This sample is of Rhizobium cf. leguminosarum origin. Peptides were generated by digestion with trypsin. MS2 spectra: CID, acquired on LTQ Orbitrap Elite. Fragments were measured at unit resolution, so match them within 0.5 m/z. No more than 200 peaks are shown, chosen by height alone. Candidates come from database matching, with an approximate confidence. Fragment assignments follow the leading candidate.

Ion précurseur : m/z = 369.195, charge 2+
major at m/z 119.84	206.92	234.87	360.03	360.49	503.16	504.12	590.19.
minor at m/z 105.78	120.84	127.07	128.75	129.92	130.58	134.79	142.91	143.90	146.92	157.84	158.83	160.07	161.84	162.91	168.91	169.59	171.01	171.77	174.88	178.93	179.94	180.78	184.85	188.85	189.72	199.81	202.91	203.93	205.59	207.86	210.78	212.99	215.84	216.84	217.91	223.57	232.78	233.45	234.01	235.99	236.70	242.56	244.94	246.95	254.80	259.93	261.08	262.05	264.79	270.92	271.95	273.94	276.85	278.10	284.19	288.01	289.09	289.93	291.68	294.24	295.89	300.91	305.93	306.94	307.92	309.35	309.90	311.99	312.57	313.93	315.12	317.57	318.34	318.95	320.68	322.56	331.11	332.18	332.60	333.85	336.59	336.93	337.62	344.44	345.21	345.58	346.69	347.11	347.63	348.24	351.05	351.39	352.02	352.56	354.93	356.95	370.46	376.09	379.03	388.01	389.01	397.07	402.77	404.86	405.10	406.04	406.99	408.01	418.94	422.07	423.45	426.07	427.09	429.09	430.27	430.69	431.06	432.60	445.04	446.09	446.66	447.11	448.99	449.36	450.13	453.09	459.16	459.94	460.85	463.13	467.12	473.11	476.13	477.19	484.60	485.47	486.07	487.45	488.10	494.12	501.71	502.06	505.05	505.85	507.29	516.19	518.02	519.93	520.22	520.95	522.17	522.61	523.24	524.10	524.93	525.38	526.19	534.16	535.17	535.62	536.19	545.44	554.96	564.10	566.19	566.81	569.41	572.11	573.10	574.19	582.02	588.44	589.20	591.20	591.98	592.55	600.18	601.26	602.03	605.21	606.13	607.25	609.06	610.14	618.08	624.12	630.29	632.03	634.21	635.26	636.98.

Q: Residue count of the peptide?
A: A total of 7 residues.

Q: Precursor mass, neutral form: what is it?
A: 736.375 Da, calculated as (m/z − 1.00728) × 2.

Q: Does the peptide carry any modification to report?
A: No, none to report.

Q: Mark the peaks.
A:
mz,ion
331.11,y3
446.09,y4
503.16,y5
590.19,y6
234.87,b2
406.99,b4
591.20,b6
572.11,y6-18
206.92,a2
360.03,parent-18(2+)
408.01,b4 iso1
504.12,y5 iso1

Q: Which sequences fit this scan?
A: FSGDLAK
Assignment confidence: 0.99
Runners-up: n/a

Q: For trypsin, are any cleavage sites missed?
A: There are none.

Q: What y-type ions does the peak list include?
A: y3, y4, y5 and y6.

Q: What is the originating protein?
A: Inosine-5'-monophosphate dehydrogenase (guaB, A0A154IG25, Rhizobium leguminosarum), residues 347 to 353 (shared; other genes: 1).